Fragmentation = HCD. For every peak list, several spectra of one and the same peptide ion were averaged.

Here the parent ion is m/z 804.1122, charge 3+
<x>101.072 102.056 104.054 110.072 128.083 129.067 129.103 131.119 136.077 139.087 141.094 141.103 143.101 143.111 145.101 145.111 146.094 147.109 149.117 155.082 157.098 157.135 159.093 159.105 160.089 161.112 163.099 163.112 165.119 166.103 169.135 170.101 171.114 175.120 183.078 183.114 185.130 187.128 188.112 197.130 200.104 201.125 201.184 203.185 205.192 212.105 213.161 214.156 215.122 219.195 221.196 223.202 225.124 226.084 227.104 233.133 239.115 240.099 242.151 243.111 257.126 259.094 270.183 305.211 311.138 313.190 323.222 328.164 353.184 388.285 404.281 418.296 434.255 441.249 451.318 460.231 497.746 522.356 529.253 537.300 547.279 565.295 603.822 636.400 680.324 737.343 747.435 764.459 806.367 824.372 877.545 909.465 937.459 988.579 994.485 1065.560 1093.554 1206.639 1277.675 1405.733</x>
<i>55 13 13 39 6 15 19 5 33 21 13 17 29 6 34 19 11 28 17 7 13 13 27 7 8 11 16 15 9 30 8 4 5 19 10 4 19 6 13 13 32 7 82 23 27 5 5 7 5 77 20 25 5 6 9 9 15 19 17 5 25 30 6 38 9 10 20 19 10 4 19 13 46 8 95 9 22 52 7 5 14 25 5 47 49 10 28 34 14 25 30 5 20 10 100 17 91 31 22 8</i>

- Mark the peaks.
  101.072  immonium Q
102.056  immonium E
104.054  immonium M
270.183  int. LGV
305.211  intact tag
313.190  int. LAQ
328.164  int. AQQ
434.255  b1
441.249  int. LAQQ
451.318  y1
522.356  y2
537.300  a2
565.295  b2
636.400  y3
680.324  b3
737.343  b4
747.435  y4-NH3
764.459  y4
806.367  b5-H2O
824.372  b5
877.545  y5
909.465  a6
937.459  b6
988.579  y6-NH3
994.485  b7
1065.560  a8
1093.554  b8
1206.639  b9
1277.675  b10
1405.733  b11

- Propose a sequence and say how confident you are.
  (+304.21)-EMN(+0.98)GSLGVLAQQLQNAK(+304.21)
Est. probability: 99%

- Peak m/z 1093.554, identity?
  That's b8 at m/z 1093.554, in other words the first 8 residues (EMNGSLGV), charge 1+.